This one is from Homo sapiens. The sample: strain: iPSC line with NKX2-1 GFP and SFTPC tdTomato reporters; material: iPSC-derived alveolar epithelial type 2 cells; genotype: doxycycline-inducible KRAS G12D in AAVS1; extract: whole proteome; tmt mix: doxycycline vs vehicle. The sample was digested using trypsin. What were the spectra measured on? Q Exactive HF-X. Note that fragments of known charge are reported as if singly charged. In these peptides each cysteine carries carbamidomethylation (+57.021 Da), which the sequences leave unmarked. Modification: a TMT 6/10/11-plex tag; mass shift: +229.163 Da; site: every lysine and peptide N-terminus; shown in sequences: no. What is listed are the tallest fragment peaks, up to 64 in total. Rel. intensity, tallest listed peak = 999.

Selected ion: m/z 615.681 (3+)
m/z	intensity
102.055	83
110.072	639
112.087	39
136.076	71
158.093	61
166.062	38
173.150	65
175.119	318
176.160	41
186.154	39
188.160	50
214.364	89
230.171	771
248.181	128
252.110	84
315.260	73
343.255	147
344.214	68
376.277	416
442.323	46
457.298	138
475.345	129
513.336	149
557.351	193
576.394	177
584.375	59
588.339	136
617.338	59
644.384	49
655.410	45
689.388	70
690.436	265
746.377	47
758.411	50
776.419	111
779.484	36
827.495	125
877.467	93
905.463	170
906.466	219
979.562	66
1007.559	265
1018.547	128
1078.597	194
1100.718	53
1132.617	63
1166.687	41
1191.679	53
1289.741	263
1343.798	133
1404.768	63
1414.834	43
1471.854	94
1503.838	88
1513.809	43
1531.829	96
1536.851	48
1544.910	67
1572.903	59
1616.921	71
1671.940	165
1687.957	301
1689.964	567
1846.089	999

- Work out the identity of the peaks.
  - 376.28: y1
- 475.35: y2
- 576.39: y3
- 690.44: y4
- 827.50: y5
- 344.21: b1
- 457.30: b2
- 588.34: b3
- 689.39: b4
- 776.42: b5
- 905.46: b6
- 1018.55: b7
- 758.41: b5-H2O
- 877.47: a6
- 102.06: Imm-E
- 110.07: Imm-H
- 230.17: cleaved tag

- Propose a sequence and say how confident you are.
  NLMTSEIHNTVK
ID confidence: near certain, 99%

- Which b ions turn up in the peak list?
  b1, b2, b3, b4, b5, b6 and b7.

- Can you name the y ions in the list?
  y1, y2, y3, y4 and y5.